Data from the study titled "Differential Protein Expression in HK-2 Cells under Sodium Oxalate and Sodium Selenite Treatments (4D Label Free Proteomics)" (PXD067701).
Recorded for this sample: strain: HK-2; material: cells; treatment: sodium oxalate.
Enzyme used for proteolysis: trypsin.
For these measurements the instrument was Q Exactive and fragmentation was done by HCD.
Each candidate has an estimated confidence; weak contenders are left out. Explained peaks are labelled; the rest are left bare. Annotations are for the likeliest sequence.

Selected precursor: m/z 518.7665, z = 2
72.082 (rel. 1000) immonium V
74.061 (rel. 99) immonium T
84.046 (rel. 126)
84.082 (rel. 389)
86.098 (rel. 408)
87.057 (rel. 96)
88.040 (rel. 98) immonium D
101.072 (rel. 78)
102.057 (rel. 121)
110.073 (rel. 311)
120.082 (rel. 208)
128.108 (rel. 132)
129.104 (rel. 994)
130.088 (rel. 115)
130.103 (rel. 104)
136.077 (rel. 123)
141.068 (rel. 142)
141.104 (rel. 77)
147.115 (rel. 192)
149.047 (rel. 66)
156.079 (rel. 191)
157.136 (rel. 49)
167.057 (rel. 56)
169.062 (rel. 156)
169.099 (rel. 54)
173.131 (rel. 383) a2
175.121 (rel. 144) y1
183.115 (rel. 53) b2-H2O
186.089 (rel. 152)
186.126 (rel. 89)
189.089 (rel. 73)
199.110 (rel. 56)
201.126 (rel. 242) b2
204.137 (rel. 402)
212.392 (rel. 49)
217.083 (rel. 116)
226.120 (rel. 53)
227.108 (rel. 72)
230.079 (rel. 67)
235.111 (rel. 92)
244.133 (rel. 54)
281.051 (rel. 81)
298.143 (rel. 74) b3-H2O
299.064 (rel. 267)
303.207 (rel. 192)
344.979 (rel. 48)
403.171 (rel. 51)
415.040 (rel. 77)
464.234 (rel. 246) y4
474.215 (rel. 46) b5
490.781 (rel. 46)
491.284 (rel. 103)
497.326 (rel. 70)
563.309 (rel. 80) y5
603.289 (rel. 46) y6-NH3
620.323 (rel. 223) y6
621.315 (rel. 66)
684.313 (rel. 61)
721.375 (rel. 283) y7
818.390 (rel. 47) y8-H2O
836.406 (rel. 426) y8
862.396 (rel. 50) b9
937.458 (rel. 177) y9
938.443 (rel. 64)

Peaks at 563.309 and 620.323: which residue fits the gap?
They sit 57.014 apart, and that matches glycine (G) (residue mass 57.021).

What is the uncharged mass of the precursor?
The value is 1035.518 Da, the product of (m/z − 1.00728) and 2.

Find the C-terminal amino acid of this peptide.
Arginine, R.

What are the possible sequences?
VTDTGVGMTR (firm, 99%)